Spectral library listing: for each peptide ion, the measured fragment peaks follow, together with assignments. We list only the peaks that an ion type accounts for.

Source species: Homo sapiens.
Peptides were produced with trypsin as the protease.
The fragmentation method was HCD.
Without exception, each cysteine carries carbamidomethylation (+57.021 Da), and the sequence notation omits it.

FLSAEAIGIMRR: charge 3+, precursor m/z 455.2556
102.056 = 48 <imm. E>
112.087 = 40 <imm. R-NH3>
120.081 = 1000 <imm. F>
131.082 = 137 <int. SA-CO>
158.092 = 22 <y(1)-NH3>
159.077 = 132 <int. SA>
171.113 = 10 <int. IG>
173.092 = 35 <int. AE-CO>
173.129 = 12 <int. LS-CO>
175.119 = 230 <y(1)>
183.077 = 11 <int. AE-H2O>
201.087 = 64 <int. AE>
201.124 = 13 <int. LS>
233.165 = 245 <a(2)>
261.160 = 41 <b(2)>
272.125 = 27 <int. AEA>
288.119 = 89 <int. SAE>
316.686 = 24 <y(5)++>
359.156 = 67 <int. SAEA>
373.228 = 28 <y(6)++>
408.747 = 48 <y(7)++>
445.235 = 22 <y(3)-NH3>
458.254 = 21 <int. GIMR>
464.265 = 22 <y(8)-H2O++>
473.269 = 32 <y(8)++>
508.789 = 35 <y(9)++>
552.303 = 318 <y(10)++>
558.318 = 10 <y(4)-NH3>
608.842 = 37 <y(11)++>
615.340 = 138 <y(5)-NH3>
632.367 = 51 <y(5)>
728.426 = 59 <y(6)-NH3>
745.443 = 25 <y(6)>
799.457 = 37 <y(7)-NH3>
928.497 = 13 <y(8)-NH3>
Confidence: 0.99

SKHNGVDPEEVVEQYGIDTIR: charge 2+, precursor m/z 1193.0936
110.072 = 197 <imm. H>
136.077 = 161 <imm. Y>
175.120 = 240 <y(1)>
216.136 = 83 <b(2)>
252.111 = 150 <int. HN>
288.203 = 49 <y(2)>
335.184 = 218 <b(3)-H2O>
353.195 = 123 <b(3)>
389.253 = 313 <y(3)>
408.201 = 74 <int. HNGV>
467.239 = 145 <b(4)>
504.281 = 77 <y(4)>
606.300 = 75 <b(6)-NH3>
623.329 = 240 <b(6)>
674.385 = 132 <y(6)>
720.345 = 99 <b(7)-H2O>
721.330 = 160 <b(7)-NH3>
738.356 = 1000 <b(7)>
837.450 = 105 <y(7)>
965.515 = 130 <y(8)>
1077.015 = 78 <y(19)-NH3++>
1085.529 = 421 <y(19)++>
1093.493 = 53 <b(10)>
1094.556 = 131 <y(9)>
1184.085 = 154 <prec-H2O++>
1184.585 = 275 <prec-NH3++>
1292.690 = 94 <y(11)>
1420.669 = 57 <b(13)>
1421.741 = 68 <y(12)>
1647.832 = 984 <y(14)>
1762.862 = 212 <y(15)>
1918.953 = 83 <y(17)>
2032.992 = 63 <y(18)>
Confidence: 0.99

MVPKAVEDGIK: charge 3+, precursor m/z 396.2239
129.103 = 302 <y(1)-H2O>
130.087 = 55 <y(1)-NH3>
147.113 = 128 <y(1)>
203.122 = 895 <a(2)>
226.156 = 157 <int. PK>
231.117 = 211 <b(2)>
260.197 = 46 <y(2)>
297.193 = 30 <int. PKA>
317.219 = 78 <y(3)>
319.520 = 26 <y(9)+++>
421.737 = 14 <y(8)-NH3++>
430.249 = 92 <y(8)++>
432.248 = 30 <y(4)>
469.772 = 16 <y(9)-H2O++>
478.776 = 1000 <y(9)++>
528.310 = 106 <y(10)++>
561.293 = 43 <y(5)>
640.332 = 29 <int. PKAVED>
660.361 = 46 <y(6)>
731.396 = 244 <y(7)>
859.492 = 49 <y(8)>
Confidence: 0.99

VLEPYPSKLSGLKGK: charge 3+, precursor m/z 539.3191
102.055 = 118 <imm. E>
129.103 = 1000 <y(1)-H2O>
130.087 = 150 <y(1)-NH3>
136.076 = 510 <imm. Y>
147.113 = 161 <y(1)>
185.165 = 611 <a(2)>
186.124 = 67 <y(2)-H2O>
204.134 = 146 <y(2)>
213.160 = 214 <b(2)>
313.187 = 80 <int. PSK>
332.230 = 28 <y(3)>
507.820 = 190 <y(10)++>
589.366 = 146 <y(6)>
702.453 = 90 <y(7)>
917.574 = 54 <y(9)>
1014.628 = 198 <y(10)>
Confidence: 0.99

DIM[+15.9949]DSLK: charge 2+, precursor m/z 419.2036
129.102 = 53 <y(1)-H2O>
130.086 = 47 <y(1)-NH3>
147.113 = 82 <y(1)>
201.123 = 1000 <a(2)>
229.118 = 101 <b(2)>
260.196 = 38 <y(2)>
263.069 = 74 <int. M[+15.9949]D>
312.155 = 10 <b(3)-CH4SO>
329.691 = 17 <y(6)-CH4SO++>
332.091 = 36 <int. M[+15.9949]DS-H2O>
347.228 = 110 <y(3)>
350.101 = 49 <int. M[+15.9949]DS>
361.691 = 58 <y(6)++>
376.153 = 20 <b(3)>
387.204 = 32 <prec-CH4SO++>
444.247 = 17 <y(4)-H2O>
445.234 = 10 <y(4)-NH3>
462.255 = 174 <y(4)>
463.185 = 16 <int. IM[+15.9949]DS>
473.168 = 11 <b(4)-H2O>
545.292 = 350 <y(5)-CH4SO>
591.279 = 28 <y(5)-H2O>
609.290 = 694 <y(5)>
Confidence: 0.98